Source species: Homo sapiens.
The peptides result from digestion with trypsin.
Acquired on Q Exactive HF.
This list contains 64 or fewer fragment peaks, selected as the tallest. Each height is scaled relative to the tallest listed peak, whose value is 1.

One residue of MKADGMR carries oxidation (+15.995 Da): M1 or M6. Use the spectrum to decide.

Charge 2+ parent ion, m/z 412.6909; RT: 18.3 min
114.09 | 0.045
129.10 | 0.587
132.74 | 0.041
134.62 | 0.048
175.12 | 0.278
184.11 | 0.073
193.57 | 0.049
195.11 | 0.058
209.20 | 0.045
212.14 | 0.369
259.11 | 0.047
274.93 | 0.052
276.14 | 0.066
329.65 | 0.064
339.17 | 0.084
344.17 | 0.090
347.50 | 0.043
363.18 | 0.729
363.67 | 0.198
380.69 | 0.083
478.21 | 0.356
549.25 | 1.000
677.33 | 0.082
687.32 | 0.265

Checked against y3 at 363.18, y4 at 478.21 and y5 at 549.25: M1 fits, no fit for M6. Modification site M1, peptide M[Oxidation]KADGMR.

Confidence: firm
What each peak is: [(175.12, "y1"), (363.18, "y3"), (478.21, "y4"), (549.25, "y5"), (677.33, "y6"), (339.17, "y6^2+"), (276.14, "b2"), (212.14, "b2-CH4SO"), (259.11, "b2-NH3"), (380.69, "precursor-CH4SO^2+")]